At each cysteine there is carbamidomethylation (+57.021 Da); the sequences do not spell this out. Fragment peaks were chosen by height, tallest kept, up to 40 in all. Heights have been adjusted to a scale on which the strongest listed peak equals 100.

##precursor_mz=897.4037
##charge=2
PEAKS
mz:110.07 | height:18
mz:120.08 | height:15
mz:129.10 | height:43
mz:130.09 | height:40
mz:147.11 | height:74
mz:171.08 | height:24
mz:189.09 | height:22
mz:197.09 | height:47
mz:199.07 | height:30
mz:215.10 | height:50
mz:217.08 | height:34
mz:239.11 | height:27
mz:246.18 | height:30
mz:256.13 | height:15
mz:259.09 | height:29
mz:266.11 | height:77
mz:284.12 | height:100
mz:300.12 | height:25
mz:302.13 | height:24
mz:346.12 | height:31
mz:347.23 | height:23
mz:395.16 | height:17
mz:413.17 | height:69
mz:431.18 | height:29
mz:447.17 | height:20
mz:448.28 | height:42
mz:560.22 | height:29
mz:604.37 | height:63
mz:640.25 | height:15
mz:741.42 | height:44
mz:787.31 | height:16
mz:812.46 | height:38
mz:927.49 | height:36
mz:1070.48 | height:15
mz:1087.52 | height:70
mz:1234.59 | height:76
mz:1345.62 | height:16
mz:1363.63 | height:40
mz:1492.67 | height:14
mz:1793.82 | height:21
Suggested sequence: [+42.0106]-ATSEEFCDAHGVTTVK, 99%
Chemical formula: C75H116N20O29S
Theoretical neutral mass: 1792.7938 Da
Precursor error: -0.5 ppm
Cleavages seen: 13 of 15
Measured neutral mass: 1792.793 Da
Residues whose order the peaks leave open: A1-T2, G11-V12
Fragment annotation: 147.11 [y1], 246.18 [y2], 347.23 [y3], 448.28 [y4], 604.37 [y6], 741.42 [y7], 812.46 [y8], 927.49 [y9], 1087.52 [y10], 1234.59 [y11], 1363.63 [y12], 1492.67 [y13], 215.10 [b2], 302.13 [b3], 431.18 [b4], 560.22 [b5], 129.10 [y1-H2O], 130.09 [y1-NH3], 1070.48 [y10-NH3], 1345.62 [y12-H2O], 197.09 [b2-H2O], 284.12 [b3-H2O], 413.17 [b4-H2O], 171.08 [internal-TS-H2O], 189.09 [internal-TS], 199.07 [internal-SE-H2O], 217.08 [internal-SE], 259.09 [internal-EE], 346.12 [internal-SEE], 447.17 [internal-TSEE], 110.07 [imm(H)], 120.08 [imm(F)]

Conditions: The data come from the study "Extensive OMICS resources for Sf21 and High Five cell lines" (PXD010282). Species in the dataset: Spodoptera frugiperda and Trichoplusia ni. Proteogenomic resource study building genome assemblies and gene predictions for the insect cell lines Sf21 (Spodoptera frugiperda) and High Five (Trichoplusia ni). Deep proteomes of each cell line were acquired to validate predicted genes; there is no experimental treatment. Protein cleavage by trypsin. The software merged each recognised isotope cluster into one peak at charge 1.